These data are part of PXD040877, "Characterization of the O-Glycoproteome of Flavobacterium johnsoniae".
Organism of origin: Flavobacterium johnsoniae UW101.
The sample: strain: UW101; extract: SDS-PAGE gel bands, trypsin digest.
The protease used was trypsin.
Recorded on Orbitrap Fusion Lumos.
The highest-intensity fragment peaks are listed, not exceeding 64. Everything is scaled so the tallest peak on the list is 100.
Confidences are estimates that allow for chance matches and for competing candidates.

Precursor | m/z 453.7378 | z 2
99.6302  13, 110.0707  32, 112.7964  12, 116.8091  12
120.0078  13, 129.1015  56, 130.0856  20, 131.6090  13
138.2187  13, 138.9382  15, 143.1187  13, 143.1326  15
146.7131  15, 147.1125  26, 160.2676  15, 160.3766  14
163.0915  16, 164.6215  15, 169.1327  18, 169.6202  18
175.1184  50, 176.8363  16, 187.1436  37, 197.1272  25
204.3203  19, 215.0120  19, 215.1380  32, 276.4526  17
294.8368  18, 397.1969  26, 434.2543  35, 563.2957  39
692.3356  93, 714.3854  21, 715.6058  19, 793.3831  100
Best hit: LTEEMKR - almost certain, 98%
Modifications: none
Chemical formula: C37H67N11O13S
Theoretical neutral mass: 905.4641 Da
Error: -3.3 ppm
Backbone bonds with an ion: 5 of 6
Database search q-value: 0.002
From protein: Caldesmon (Fjoh_4622, A5FB05)
Precursor neutral mass: 905.461 Da
Stretches of unproven order: M5-K6
Assignments:
y6+: 793.38
y5+: 692.34
y1+: 175.12
y4+: 563.30
a2+: 187.14
y3+: 434.25
b2+: 215.14
y6++: 397.20
b2-H2O+: 197.13